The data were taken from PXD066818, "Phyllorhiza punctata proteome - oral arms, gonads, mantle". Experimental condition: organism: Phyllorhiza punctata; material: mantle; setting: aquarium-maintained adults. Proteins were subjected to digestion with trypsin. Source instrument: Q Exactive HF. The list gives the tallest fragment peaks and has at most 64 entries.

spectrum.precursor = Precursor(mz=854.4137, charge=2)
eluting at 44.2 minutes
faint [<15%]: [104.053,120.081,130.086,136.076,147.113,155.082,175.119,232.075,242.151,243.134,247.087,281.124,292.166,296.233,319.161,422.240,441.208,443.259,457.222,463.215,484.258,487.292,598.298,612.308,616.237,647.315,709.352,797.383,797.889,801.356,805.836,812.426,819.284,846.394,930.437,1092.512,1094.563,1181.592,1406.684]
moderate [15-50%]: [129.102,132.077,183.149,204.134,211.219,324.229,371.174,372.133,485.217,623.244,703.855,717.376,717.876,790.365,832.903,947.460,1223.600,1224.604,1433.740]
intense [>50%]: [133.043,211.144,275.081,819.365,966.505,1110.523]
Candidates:
1) AC(cam)PRLYKPVC(cam)GSDGK (confidence 99%)
Modifications: carbamidomethylation on C2 and carbamidomethylation on C10; Elemental formula: C72H118N22O22S2; Precursor mass error: -6.1 ppm; Bonds covered: 10 of 14; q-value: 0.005; Measured neutral mass: 1706.813 Da; Termini: one end was not made by the enzyme; Stretches of unproven order: A1-C2, P3-R4, P8-V9, G11-S12
Fragment ions:
819.365 y8
1110.523 y10
133.043 imm C(cam)
947.460 y9
204.134 y2
129.102 y1-H2O
623.244 y6
1224.604 y11 M+1
1223.600 y11
147.113 y1
801.356 y8-H2O
130.086 y1-NH3
232.075 b2
463.215 y5
1092.512 y10-H2O
319.161 y3
136.076 imm Y
612.308 y11++
616.237 internal PVC(cam)GSD
930.437 y9-NH3